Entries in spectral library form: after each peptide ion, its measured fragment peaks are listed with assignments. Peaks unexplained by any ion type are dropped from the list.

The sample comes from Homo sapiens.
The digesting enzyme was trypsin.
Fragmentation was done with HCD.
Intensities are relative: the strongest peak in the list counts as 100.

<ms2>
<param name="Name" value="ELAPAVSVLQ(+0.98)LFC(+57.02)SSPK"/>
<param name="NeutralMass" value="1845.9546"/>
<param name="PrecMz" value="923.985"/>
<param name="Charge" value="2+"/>
<mz_array>141.102 147.113 169.097 215.139 240.133 243.134 244.165 268.165 454.267 767.406 767.903 967.452 1080.539 1179.608 1266.642 1365.702 1436.745 1533.797</mz_array>
<intensity_array>12 5 53 15 7 37 29 38 13 43 46 36 55 35 100 48 16 57</intensity_array>
<label>"int(AP-CO)" "y1" "int(AP)" "a2" "int(APA)" "b2" "y2" "int(PAV)" "int(PAVSV)" "y14^2" "y14^2 isotope" "y8" "y9" "y10" "y11" "y12" "y13" "y14"</label>
</ms2>
Probability correct: 99%

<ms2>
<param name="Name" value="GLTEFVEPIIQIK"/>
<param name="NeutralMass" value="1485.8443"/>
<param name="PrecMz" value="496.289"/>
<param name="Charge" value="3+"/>
<mz_array>101.071 102.056 120.081 129.103 130.087 143.118 147.113 171.113 183.149 203.103 211.144 213.087 214.155 219.148 231.097 242.150 247.144 249.123 254.150 260.197 272.160 277.119 324.229 355.235 356.242 360.157 370.245 371.230 378.166 383.191 388.256 452.288 501.339 530.261 565.373 614.425 629.328 711.476 822.510</mz_array>
<intensity_array>4 54 60 27 15 100 24 24 66 27 40 7 8 26 56 45 16 14 15 34 6 8 23 20 28 4 20 28 19 8 19 35 70 16 4 30 7 59 4</intensity_array>
<label>"Imm-Q" "Imm-E" "Imm-F" "y1-H2O" "y1-NH3" "a2" "y1" "b2" "int(PI-CO)" "int(TE-CO)" "int(PI)" "int(TE-H2O)" "int(IQ-CO)" "int(FV-CO)" "int(TE)" "int(IQ)" "int(FV)" "int(EF-CO)" "b3-H2O" "y2" "b3" "int(EF)" "int(PII)" "int(IIQ)" "y6^2" "int(TEF-H2O)" "y3-H2O" "y3-NH3" "int(TEF)" "b4-H2O" "y3" "int(PIIQ)" "y4" "b5-H2O" "int(PIIQI)" "y5" "b6-H2O" "y6" "y7-H2O"</label>
</ms2>
Probability correct: 99%

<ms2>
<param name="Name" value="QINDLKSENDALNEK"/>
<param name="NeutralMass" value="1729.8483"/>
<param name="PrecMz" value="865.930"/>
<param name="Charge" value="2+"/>
<mz_array>129.103 130.087 147.113 214.155 224.139 225.123 230.077 242.150 258.145 276.156 338.182 339.167 343.161 356.191 373.172 390.198 453.210 454.194 471.222 503.281 556.304 566.294 567.278 574.324 584.304 630.827 689.346 694.386 745.362 784.367 801.907 803.387 856.925 857.422 932.439 1002.436 1019.464 1129.555 1140.521 1147.559 1157.543 1260.638 1324.652 1375.679 1489.731</mz_array>
<intensity_array>14 2 6 20 5 2 7 8 8 7 2 8 7 2 8 23 17 27 11 8 2 2 3 20 6 6 3 2 9 3 2 6 36 100 6 3 38 2 2 21 2 7 3 3 6</intensity_array>
<label>"y1-H2O" "y1-NH3" "y1" "a2" "b2-H2O" "b2-NH3" "int(ND)" "b2" "y2-H2O" "y2" "b3-H2O" "b3-NH3" "int(IND)" "b3" "y3-NH3" "y3" "b4-H2O" "b4-NH3" "b4" "y4" "y5-H2O" "b5-H2O" "b5-NH3" "y5" "b5" "y11^2" "y6" "b6-H2O" "y13^2" "b14-NH3^2" "y14^2" "y7" "precursor-H2O^2" "precursor-NH3^2" "y8" "y9-NH3" "y9" "y10-H2O" "b10-NH3" "y10" "b10" "y11" "b12-NH3" "y12" "y13"</label>
</ms2>
Probability correct: 99%

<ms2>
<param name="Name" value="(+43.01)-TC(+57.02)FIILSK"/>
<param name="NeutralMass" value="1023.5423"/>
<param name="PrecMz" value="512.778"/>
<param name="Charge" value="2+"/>
<mz_array>145.061 147.113 173.128 199.180 201.123 216.134 227.175 233.164 234.144 261.160 280.110 287.081 305.091 308.105 314.208 347.228 374.243 421.190 432.242 440.751 452.159 460.312 487.327 534.273 565.242 573.394 720.463 880.493</mz_array>
<intensity_array>12 14 8 10 4 11 13 13 55 20 13 29 10 16 3 49 20 25 4 12 14 59 3 13 5 43 100 38</intensity_array>
<label>"b1" "y1" "int(LS-CO)" "int(II-CO)" "int(LS)" "y2-H2O" "int(II)" "int(FI-CO)" "y2" "int(FI)" "int(C(+57.02)F-CO)" "b2-H2O" "b2" "int(C(+57.02)F)" "int(ILS)" "y3" "int(FII)" "int(C(+57.02)FI)" "y7-NH3^2" "y7^2" "b3" "y4" "int(FIIL)" "int(C(+57.02)FII)" "b4" "y5" "y6" "y7"</label>
</ms2>
Probability correct: 99%